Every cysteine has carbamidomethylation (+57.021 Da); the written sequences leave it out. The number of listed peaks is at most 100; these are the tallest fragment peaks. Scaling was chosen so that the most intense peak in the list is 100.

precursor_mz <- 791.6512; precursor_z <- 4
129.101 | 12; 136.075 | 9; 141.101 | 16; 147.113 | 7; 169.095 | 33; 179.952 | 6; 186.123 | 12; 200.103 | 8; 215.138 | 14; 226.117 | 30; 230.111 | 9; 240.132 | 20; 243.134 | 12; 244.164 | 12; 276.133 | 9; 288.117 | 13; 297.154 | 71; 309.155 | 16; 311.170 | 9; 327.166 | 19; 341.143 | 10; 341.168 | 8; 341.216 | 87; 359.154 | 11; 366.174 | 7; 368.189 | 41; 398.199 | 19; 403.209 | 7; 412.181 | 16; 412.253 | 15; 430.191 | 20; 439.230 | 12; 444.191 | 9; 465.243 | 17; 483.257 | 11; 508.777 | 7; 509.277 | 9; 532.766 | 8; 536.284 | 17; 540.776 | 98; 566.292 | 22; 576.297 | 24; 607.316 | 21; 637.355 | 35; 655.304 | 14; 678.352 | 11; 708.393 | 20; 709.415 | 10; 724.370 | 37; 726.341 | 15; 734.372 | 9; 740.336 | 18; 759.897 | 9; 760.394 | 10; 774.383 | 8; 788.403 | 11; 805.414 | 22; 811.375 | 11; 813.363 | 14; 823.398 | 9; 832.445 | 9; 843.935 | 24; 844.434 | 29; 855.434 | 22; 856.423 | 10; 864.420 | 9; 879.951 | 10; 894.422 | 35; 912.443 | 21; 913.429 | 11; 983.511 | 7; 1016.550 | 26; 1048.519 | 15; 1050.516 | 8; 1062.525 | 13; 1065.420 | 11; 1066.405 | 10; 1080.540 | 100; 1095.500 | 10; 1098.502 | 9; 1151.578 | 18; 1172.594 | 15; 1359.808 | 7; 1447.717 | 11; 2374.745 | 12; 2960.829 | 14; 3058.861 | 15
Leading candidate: AASEAPQASVPAPTQAPAAPAQAPQM[Oxidation]APQAPPK
Confidence: secure, 99%
Runners-up: none in contention
Elemental formula: C137H219N39O45S; Explained intensity: 75%; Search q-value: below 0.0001; Protein match: mRNA-decapping enzyme 1 (dcap-1, Q9N363); Residues: 146-178; Species: Caenorhabditis elegans
Peaks accounted for: b12 1080.540, y10^2+ 540.776, y3 341.216, internal-APQ 297.154, internal-APQA 368.189, y14^2+ 724.370, y6 637.355, b10-18 894.422, internal-AP 169.095, internal-PQ 226.117, y17^2+ isotope 844.434, y10-64 1016.550, y17^2+ 843.935, y11^2+ 576.297, internal-PAPTQA 566.292, y8 855.434, b10 912.443, y7 708.393, b5 430.191, internal-APA 240.132, internal-PTQ 327.166, internal-APTQ 398.199, y11 1151.578, internal-PAAPAQ 536.284, internal-PAQAP 465.243, b5-18 412.181, internal-AP-28 141.101, internal-PTQ-18 309.155, y4 412.253, b8 726.341, b9 813.363, b7 655.304, b12-18 1062.525, internal-ASE 288.117, y2 244.164, y1-18 129.101, y14 1447.717, internal-PQASV 483.257, b4 359.154, b4-18 341.143, y15^2+ isotope 760.394, y30^4+ 734.372, internal-APAA 311.170, internal-APQM[Oxidation] 444.191, b3 230.111, y15^2+ 759.897, y10-64^2+ isotope 509.277, internal-QA 200.103, y1 147.113, y9 983.511, y10-64^2+ 508.777

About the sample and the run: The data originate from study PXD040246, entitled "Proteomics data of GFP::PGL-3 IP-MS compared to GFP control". The sample is from Caenorhabditis elegans. Cleaved with trypsin. The measurements used Orbitrap Exploris 480 as the mass spectrometer and HCD for fragmentation.